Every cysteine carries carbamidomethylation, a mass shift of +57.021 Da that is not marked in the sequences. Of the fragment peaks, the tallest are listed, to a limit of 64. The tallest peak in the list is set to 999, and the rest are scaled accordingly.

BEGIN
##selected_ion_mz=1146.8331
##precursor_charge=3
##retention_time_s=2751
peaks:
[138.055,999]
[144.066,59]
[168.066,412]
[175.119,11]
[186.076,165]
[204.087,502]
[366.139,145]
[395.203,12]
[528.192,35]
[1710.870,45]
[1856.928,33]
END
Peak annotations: no ion series assigned
Top candidate: unidentified

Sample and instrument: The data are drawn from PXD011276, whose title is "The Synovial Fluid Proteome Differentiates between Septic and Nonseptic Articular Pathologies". This sample is of Equus caballus origin. Sample conditions: material: synovial fluid; health: osteoarthritis; extract: ProteoMiner low-abundance protein enrichment, on-bead tryptic digest. Protease: trypsin. Instrument | Q Exactive.